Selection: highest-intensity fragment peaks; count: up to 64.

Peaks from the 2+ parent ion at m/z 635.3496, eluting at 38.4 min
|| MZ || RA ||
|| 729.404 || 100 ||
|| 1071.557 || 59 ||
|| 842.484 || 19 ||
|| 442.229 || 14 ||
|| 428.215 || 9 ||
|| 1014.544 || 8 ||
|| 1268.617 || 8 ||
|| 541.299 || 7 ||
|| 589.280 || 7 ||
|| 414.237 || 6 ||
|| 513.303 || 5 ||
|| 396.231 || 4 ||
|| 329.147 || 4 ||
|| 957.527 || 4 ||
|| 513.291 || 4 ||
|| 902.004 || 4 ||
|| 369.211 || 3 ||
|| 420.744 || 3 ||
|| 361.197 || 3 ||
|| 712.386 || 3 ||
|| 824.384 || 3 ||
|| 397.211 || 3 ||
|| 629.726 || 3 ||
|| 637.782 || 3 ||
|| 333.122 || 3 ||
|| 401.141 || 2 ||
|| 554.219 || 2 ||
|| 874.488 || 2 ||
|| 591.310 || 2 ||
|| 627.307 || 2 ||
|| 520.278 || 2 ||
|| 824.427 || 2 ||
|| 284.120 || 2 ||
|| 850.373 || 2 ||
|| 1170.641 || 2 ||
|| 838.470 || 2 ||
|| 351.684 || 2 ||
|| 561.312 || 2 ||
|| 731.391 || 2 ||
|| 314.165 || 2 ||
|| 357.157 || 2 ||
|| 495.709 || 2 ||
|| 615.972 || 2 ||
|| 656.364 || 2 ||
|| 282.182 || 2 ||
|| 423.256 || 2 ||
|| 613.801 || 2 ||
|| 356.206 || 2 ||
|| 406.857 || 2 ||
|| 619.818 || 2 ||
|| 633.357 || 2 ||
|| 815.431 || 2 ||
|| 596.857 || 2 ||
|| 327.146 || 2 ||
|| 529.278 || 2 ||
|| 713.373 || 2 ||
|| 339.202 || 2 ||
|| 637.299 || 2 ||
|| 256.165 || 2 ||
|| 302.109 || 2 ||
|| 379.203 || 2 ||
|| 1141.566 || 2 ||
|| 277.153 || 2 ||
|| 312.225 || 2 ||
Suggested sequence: VVGGDIPASIWR (confident, 99%)
Elemental formula: C58H92N16O16 | Calculated mass: 1268.6877 Da | Error: -2.4 ppm | Intensity explained: 64% | Backbone bonds with an ion: 8 of 11 | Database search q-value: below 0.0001 | Precursor neutral mass: 1268.685 Da
Fragment matches: 361.197 = y2; 561.312 = y4; 729.404 = y6; 842.484 = y7; 957.527 = y8; 1014.544 = y9; 1071.557 = y10; 1170.641 = y11; 256.165 = b3; 428.215 = b5; 541.299 = b6; 712.386 = y6-NH3; 356.206 = y6-H2O^2; 513.303 = a6; 282.182 = IPA internal; 329.147 = VGGD internal; 369.211 = IPAS internal; 397.211 = DIPA internal

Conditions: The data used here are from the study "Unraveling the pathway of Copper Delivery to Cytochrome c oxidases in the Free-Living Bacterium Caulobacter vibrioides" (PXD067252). Sample: Caulobacter vibrioides NA1000. Sample conditions: strain: NA1000; material: whole cells. The peptides come from proteins digested with trypsin. Acquisition was done on timsTOF Pro.